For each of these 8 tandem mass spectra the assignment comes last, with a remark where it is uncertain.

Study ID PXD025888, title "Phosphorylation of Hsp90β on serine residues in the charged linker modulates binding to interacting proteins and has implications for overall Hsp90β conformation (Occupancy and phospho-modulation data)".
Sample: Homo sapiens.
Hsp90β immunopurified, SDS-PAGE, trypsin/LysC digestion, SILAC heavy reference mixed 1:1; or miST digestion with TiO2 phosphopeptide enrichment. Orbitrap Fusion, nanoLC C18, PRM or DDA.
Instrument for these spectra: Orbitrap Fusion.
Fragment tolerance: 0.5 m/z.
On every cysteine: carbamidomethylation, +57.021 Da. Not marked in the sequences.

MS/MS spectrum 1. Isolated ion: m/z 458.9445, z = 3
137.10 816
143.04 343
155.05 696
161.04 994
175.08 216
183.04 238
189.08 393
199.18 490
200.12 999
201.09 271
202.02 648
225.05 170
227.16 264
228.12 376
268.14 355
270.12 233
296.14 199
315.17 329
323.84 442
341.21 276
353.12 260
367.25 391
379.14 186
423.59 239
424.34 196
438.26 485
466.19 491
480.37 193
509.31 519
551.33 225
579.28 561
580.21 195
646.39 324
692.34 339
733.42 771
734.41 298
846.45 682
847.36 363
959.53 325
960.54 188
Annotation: 155.05 y1 | 268.14 y2 | 438.26 y4 | 509.31 y5 | 646.39 y6 | 323.84 y6 2+ | 733.42 y7 | 367.25 y7 2+ | 846.45 y8 | 423.59 y8 2+ | 959.53 y9 | 480.37 y9 2+ | 189.08 b2 | 137.10 y1-H2O | 161.04 a2 | 734.41 y7 M+1 | 847.36 y8 M+1 | 960.54 y9 M+1
Best candidate: TSNLLLSHAGILK[Label:13C(6)15N(2)] (almost certain)
Elemental formula: C55[13C]6H107N15[15N]2O18; Backbone bonds with an ion: 9 of 12; Measured neutral mass: 1373.812 Da; Order not fixed by the main ion series: T1-S2, N3-L4, G10-I11

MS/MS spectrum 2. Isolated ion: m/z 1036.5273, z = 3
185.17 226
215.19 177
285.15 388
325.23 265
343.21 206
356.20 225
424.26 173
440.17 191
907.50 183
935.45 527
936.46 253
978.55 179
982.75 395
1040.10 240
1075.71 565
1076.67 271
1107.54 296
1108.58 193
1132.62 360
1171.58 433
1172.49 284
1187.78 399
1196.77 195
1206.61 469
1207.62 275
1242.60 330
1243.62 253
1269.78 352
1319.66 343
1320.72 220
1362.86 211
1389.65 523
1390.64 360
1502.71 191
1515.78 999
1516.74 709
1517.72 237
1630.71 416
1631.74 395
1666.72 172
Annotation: no assignments
Best candidate: unassigned
Measured neutral mass: 3106.560 Da

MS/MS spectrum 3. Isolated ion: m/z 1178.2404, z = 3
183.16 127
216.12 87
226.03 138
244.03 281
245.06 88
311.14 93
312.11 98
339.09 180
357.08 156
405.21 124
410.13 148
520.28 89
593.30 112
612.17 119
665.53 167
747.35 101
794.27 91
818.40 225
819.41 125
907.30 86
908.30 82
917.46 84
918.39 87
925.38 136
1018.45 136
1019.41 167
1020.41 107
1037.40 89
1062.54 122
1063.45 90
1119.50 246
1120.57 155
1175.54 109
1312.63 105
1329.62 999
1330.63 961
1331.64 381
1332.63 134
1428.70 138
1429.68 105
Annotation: no assignments
Best candidate: unknown
Measured neutral mass: 3531.699 Da

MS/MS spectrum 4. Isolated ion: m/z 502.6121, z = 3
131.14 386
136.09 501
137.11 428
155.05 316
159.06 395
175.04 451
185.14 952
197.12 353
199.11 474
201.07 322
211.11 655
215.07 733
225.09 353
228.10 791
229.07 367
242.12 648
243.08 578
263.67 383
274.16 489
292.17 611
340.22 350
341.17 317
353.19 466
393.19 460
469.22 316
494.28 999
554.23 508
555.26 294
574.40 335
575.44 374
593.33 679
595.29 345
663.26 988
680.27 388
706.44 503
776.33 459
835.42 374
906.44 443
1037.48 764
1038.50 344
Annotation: 155.05 y1 | 292.17 y2 | 393.19 y3 | 494.28 y4 | 593.33 y5 | 706.44 y6 | 835.42 y7 | 906.44 y8 | 1037.48 y9 | 228.10 b2 | 469.22 b4 | 274.16 y2-H2O | 1038.50 y9 M+1
Best candidate: VQLQMAELVTTHK[Label:13C(6)15N(2)] (almost certain)
Elemental formula: C59[13C]6H112N16[15N]2O20S; Backbone bonds with an ion: 10 of 12; Protein: Rab GTPase-binding effector protein 2 (RABEP2, Q9H5N1); Position in protein: 359-371; Measured neutral mass: 1504.814 Da; Order not fixed by the main ion series: V1-Q2, L3-Q4

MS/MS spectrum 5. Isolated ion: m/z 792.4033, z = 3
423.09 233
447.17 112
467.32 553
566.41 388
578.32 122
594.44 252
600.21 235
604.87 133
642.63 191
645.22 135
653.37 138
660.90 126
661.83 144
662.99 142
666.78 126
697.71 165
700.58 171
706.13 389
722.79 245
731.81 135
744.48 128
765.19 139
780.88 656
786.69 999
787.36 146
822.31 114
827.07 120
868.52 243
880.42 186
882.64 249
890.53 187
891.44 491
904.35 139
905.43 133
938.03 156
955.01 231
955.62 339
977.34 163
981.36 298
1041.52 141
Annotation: no assignments
Best candidate: unidentified
Measured neutral mass: 2374.188 Da

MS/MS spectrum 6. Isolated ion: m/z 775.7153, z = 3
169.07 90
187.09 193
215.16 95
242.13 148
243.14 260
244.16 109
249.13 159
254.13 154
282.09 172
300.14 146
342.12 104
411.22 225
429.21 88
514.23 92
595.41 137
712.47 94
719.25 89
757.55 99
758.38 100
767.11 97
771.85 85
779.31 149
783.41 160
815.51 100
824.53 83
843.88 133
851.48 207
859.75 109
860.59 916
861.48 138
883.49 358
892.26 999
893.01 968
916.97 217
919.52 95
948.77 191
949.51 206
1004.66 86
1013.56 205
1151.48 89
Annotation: 242.13 y2 | 783.41 y6 | 919.52 y7 | 779.31 y12 2+ | 843.88 y13 2+ | 892.26 y14 2+ | 595.41 y14 3+ | 1013.56 y16 2+ | 187.09 b2 | 300.14 b3 | 429.21 b4 | 215.16 b4 2+ | 883.49 b8 | 771.85 b13 2+ | 1004.66 y16-H2O 2+ | 169.07 b2-H2O | 282.09 b3-H2O | 411.22 b4-H2O
Best candidate: EGLELPEDEEEK[Label:13C(6)15N(2)]K[Label:13C(6)15N(2)]K[Label:13C(6)15N(2)]M[Oxidation]EESK[Label:13C(6)15N(2)] (almost certain)
Elemental formula: C71[13C]24H157N15[15N]8O40S; Backbone bonds with an ion: 10 of 18; Measured neutral mass: 2324.124 Da; Order not fixed by the main ion series: E1-G2, E9-K12, K14-E17, S18-K19

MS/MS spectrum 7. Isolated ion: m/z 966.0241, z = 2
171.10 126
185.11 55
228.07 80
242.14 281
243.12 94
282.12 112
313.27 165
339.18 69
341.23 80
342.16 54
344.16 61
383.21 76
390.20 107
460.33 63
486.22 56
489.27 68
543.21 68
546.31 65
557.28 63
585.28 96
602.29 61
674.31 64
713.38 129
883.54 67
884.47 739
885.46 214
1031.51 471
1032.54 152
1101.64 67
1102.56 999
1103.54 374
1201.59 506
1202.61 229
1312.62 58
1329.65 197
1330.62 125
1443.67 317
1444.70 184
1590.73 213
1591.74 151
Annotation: 185.11 y1 | 282.12 y2 | 383.21 y3 | 546.31 y4 | 674.31 y5 | 884.47 y7 | 1031.51 y8 | 1102.56 y9 | 1201.59 y10 | 1329.65 y11 | 1443.67 y12 | 1590.73 y13 | 171.10 b2 | 242.14 b3 | 341.23 b4 | 602.29 b6 | 1312.62 y11-NH3 | 585.28 b6-NH3 | 883.54 b9-NH3 | 313.27 a4 | 460.33 a5 | 713.38 b7-NH3 or y12-H2O 2+ | 885.46 y7 M+1 | 1032.54 y8 M+1 | 1103.54 y9 M+1 | 1202.61 y10 M+1 | 1330.62 y11 M+1 | 1444.70 y12 M+1 | 1591.74 y13 M+1
Best candidate: LGAVFNQVAFPLQYTPR[Label:13C(6)15N(4)] (almost certain)
Elemental formula: C85[13C]6H137N19[15N]4O23; Backbone bonds with an ion: 14 of 16; Protein: Splicing factor 3B subunit 3 (SF3B3, Q15393); Position in protein: 770-786; Measured neutral mass: 1930.034 Da; Order not fixed by the main ion series: L1-G2, P11-L12

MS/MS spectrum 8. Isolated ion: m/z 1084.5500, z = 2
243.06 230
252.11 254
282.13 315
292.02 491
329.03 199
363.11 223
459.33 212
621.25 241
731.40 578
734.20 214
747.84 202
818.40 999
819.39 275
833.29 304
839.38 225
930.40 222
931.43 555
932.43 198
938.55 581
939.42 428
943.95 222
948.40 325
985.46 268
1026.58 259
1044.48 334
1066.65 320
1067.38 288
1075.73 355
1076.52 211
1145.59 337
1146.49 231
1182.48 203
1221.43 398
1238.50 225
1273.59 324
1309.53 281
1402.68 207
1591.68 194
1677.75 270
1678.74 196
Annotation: 282.13 y2 | 731.40 y6 | 818.40 y7 | 931.43 y8 | 1044.48 y9 | 1145.59 y10 | 1273.59 y11 | 1402.68 y12 | 1677.75 y15 | 839.38 y15 2+ | 292.02 b2 | 363.11 b3 | 943.95 b17 2+ | 1026.58 y9-H2O | 1075.73 p-H2O 2+ | 819.39 y7 M+1 | 932.43 y8 M+1 | 1146.49 y10 M+1 | 1678.74 y15 M+1
Best candidate: YQAQSSTEQTLLSPSEK[Label:13C(6)15N(2)]PR[Label:13C(6)15N(4)] (almost certain)
Elemental formula: C79[13C]12H148N20[15N]6O34; Backbone bonds with an ion: 11 of 18; Protein: E3 ubiquitin-protein ligase TRIM41 (TRIM41, Q8WV44); Position in protein: 559-577; Measured neutral mass: 2167.085 Da; Order not fixed by the main ion series: Y1-Q2, S5-T7, P14-K17, P18-R19